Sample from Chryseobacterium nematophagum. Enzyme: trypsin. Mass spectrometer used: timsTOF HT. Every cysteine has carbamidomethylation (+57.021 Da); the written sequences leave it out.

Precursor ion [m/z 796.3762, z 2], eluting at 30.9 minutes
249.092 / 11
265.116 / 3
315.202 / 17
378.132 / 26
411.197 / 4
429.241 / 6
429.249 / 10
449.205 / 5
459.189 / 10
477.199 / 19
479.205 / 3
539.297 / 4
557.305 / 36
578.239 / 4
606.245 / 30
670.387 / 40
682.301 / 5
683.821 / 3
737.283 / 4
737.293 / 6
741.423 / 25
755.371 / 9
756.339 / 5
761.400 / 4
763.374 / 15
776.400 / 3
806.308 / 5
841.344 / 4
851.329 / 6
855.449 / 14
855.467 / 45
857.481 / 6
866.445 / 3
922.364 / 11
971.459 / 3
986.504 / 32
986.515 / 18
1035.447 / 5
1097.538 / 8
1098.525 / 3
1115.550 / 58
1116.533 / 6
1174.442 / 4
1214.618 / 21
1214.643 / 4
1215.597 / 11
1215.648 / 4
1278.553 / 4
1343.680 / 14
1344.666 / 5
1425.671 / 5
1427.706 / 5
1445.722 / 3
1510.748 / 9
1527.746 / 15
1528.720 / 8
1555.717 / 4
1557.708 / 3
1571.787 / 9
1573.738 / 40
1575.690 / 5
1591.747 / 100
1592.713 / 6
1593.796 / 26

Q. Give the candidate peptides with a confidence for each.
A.
* M[Oxidation]TEVEMNAIQNPAK (prob. 99%)

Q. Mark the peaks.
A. y3 (315.20), y4 (429.25), y5 (557.31), y6 (670.39), y7 (741.42), y8 (855.47), y9 (986.50), y10 (1115.55), y11 (1214.62), b2 (249.09), b3 (378.13), b4 (477.20), b5 (606.25), b6 (737.28), b7 (851.33), b8 (922.36), b9 (1035.45), y10-H2O (1097.54), y10-NH3 (1098.53), b4-H2O (459.19), a4 (449.21), prec (1591.75), internal-QNPA (411.20)

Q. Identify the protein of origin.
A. Uncharacterized protein (D1632_03640, A0A3M7LEC0), residues 170 to 183.

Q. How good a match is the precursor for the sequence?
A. Calculated m/z 796.3764 implies an error of -0.2 ppm.

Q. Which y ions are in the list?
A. y3, y4, y5, y6, y7, y8, y9, y10 and y11.

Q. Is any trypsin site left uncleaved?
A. Zero missed sites.